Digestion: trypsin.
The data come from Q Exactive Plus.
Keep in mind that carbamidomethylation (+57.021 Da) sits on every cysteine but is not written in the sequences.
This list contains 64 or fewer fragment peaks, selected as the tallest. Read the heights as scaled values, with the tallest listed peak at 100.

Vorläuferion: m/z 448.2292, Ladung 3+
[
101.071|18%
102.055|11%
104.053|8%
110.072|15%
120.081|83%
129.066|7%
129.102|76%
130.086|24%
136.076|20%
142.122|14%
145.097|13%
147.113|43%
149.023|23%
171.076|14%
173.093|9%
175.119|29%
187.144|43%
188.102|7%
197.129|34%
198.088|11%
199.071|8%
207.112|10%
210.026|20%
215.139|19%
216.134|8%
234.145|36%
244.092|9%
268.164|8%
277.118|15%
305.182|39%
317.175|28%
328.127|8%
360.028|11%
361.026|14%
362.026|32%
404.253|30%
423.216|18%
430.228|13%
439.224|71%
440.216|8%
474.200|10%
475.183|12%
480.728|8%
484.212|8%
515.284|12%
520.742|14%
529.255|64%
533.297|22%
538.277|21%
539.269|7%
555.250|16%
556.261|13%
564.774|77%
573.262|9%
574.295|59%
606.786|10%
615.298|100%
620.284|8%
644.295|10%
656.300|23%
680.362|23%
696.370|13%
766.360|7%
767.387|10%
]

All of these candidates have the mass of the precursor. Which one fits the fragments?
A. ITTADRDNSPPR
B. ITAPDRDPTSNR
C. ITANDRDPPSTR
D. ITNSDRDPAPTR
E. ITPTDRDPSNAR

It's B: ITAPDRDPTSNR. b and y ion matches: 4 for A, 8 for B, 5 for C, 4 for D and 4 for E.

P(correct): 0.99
What each peak is:
- y1, 175.119
- y5, 574.295
- y7^2, 423.216
- y8^2, 480.728
- y9^2, 529.255
- y10^2, 564.774
- y11^2, 615.298
- b2, 215.139
- y9-NH3^2, 520.742
- y10-NH3^2, 556.261
- y11-NH3^2, 606.786
- b2-H2O, 197.129
- b3-H2O, 268.164
- a2, 187.144
- PDRD internal, 484.212